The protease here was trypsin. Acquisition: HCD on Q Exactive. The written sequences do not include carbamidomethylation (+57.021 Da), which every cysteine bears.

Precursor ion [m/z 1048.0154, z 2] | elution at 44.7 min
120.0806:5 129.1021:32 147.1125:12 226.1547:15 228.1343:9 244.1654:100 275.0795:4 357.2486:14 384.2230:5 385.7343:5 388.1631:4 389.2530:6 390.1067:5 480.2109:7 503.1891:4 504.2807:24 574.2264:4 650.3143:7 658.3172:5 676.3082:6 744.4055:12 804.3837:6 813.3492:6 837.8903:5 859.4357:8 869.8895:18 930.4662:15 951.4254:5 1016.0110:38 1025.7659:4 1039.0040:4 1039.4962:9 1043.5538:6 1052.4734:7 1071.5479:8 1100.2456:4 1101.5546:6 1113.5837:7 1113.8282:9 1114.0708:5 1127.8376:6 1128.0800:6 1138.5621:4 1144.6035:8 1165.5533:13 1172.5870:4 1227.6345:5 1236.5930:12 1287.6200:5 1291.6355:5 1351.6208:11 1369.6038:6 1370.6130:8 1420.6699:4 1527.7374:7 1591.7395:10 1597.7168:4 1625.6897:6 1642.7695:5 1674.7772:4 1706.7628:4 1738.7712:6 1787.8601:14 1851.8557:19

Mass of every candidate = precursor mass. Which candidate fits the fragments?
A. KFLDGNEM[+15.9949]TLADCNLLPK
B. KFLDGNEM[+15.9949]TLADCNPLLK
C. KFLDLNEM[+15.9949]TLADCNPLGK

A, KFLDGNEM[+15.9949]TLADCNLLPK. The b and y ions that match come to 26 for A, 21 for B and 5 for C.

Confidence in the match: almost certain, 99%
What each peak is: Imm-F (120.08), y1-H2O+ (129.10), y1+ (147.11), y2-H2O+ (226.15), NL internal (228.13), y2+ (244.17), CN internal (275.08), y3+ (357.25), CNL internal (388.16), b3+ (389.25), DCN internal (390.11), DCNL internal (503.19), b4+ (504.28), b6-NH3+ (658.32), b12++ (676.31), y6+ (744.41), b7+ (804.38), b14++ (813.35), y7+ (859.44), b15++ (869.89), y8+ (930.47), b8+ (951.43), precursor-CH4SO++ (1016.01), precursor-H2O++ (1039.00), precursor-NH3++ (1039.50), y9+ (1043.55), b9+ (1052.47), b10-CH4SO+ (1101.55), y10+ (1144.60), b10+ (1165.55), b11-CH4SO+ (1172.59), y11-CH4SO+ (1227.63), b11+ (1236.59), b12-CH4SO+ (1287.62), y11+ (1291.64), b12+ (1351.62), y12+ (1420.67), y14-CH4SO+ (1527.74), y14+ (1591.74), b14+ (1625.69), y15-CH4SO+ (1642.77), b15-CH4SO+ (1674.78), y15+ (1706.76), b15+ (1738.77), b16-CH4SO+ (1787.86), b16+ (1851.86)